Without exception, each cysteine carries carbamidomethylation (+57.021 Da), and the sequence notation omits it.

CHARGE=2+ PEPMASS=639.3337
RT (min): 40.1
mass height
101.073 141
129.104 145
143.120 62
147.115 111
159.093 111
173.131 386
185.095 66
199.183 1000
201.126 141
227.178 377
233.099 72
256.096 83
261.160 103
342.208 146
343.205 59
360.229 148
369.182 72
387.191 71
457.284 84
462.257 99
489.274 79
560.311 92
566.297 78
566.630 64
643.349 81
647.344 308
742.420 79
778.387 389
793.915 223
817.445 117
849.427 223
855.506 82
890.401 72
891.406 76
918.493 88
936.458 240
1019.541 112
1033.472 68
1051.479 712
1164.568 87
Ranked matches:
- LLDSAMSAENVK | 99%
Formula: C53H92N14O20S
Calculated monoisotopic mass: 1276.6333 Da
Precursor error: +15.3 ppm
Intensity explained: 63%
Bonds covered: 10 of 11
Protein: Endolytic murein transglycosylase (mltG, A0AAW9K061)
Protein positions: 193-204
Ion assignments: 147.115 -> y1 +K, 360.229 -> y3 +NV, 489.274 -> y4 +E, 560.311 -> y5 +A, 647.344 -> y6 +S, 778.387 -> y7 +M, 849.427 -> y8 +A, 936.458 -> y9 +S, 1051.479 -> y10 +D, 1164.568 -> y11 +L, 227.178 -> b2 +LL, 342.208 -> b3 +D, 129.104 -> y1-H2O, 343.205 -> y3-NH3, 1033.472 -> y10-H2O, 199.183 -> a2, 387.191 -> int(LDSA)
Likely also present: EMTTGNAIVMGR, charge 2, m/z 640.32; its peaks: 462.257 -> y4, 817.445 -> y8, 918.493 -> y9, 1019.541 -> y10

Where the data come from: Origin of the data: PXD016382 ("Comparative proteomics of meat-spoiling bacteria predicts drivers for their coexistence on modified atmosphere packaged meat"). Cleavage enzyme: trypsin. Setup: Q Exactive HF-X, HCD.